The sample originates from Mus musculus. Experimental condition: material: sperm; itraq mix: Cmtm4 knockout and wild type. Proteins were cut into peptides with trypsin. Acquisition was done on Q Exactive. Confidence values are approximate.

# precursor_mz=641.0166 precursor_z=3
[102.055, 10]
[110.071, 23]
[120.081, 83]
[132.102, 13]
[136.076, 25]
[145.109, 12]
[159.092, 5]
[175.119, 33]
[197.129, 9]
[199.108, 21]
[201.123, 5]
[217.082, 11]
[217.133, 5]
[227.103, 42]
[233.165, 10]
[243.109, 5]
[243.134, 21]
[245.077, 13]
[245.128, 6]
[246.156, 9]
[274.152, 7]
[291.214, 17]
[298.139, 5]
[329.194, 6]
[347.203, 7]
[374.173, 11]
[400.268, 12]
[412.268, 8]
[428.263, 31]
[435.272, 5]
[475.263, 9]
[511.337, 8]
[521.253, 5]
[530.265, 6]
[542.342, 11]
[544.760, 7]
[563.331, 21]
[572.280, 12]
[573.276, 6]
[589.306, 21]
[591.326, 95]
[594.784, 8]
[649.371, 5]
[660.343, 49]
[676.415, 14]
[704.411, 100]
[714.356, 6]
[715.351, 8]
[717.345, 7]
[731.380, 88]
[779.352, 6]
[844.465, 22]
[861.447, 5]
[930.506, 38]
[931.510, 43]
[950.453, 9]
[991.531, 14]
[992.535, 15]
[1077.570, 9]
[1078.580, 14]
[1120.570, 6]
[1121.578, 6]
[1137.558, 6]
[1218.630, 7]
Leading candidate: [+144.1021]-PSVYIPEFIAANQTAR
P(correct): 0.99
Modified residues: an iTRAQ 4-plex tag on the N-terminus; Calculated monoisotopic mass: 1920.0227 Da; Explained intensity: 75%; Backbone bonds with an ion: 14 of 15; Order not fixed by the main ion series: P1-S2
Interpreted peaks: y1 at 175.119; y2 at 246.156; y3 at 347.203; y4 at 475.263; y5 at 589.306; y6 at 660.343; y7 at 731.380; y8 at 844.465; y9 at 991.531; y10 at 1120.570; b2 at 329.194; b3 at 428.263; b4 at 591.326; b5 at 704.411; b7 at 930.506; b8 at 1077.570; y5-NH3 at 572.280; y7-NH3 at 714.356; a3 at 400.268; a4 at 563.331; a5 at 676.415; int(PE-CO) at 199.108; int(PE) at 227.103; int(NQ) at 243.109; int(PEF) at 374.173; imm E at 102.055; imm F at 120.081; imm Y at 136.076; tag ion at 145.109; b7 isotope at 931.510; y9 isotope at 992.535; y10 isotope at 1121.578